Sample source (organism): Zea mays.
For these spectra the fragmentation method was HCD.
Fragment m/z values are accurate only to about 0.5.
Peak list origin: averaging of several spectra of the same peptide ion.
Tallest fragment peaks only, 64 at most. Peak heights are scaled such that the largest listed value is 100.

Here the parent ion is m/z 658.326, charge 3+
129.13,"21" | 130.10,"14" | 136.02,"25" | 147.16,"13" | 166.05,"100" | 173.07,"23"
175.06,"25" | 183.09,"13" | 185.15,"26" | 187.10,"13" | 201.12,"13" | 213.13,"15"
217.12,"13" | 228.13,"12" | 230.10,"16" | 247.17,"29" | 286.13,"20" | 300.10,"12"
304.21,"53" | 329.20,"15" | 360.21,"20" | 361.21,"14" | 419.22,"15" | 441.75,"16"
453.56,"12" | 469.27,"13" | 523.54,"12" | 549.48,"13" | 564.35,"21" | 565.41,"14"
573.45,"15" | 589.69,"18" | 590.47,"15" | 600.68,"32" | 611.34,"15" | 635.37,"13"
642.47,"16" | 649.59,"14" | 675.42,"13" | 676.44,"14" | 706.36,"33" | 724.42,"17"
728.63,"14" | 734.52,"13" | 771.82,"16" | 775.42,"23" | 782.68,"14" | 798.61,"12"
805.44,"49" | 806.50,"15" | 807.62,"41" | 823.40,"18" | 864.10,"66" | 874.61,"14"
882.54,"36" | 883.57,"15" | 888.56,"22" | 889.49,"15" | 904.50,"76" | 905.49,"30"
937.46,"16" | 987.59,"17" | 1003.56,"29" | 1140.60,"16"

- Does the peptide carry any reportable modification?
  Yes, as follows: oxidation on M2.

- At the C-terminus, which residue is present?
  Arginine [R].

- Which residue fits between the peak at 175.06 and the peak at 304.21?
  The spacing of 129.15 matches glutamate (E), whose residue mass is 129.04.

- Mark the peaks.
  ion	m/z
y1	175.06
y2	304.21
y3	419.22
y5	635.37
y6	706.36
y7	805.44
y8	904.50
y9	1003.56
y10	1140.60
y13^2	728.63
y14^2	771.82
y15^2	807.62
y16^2	864.10
y17^2	937.46
b2	247.17
b3	360.21
y7+i	806.50
y8+i	905.49

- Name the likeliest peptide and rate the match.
  VM(ox)LASSLDHVVVATDDER
Confidence: near certain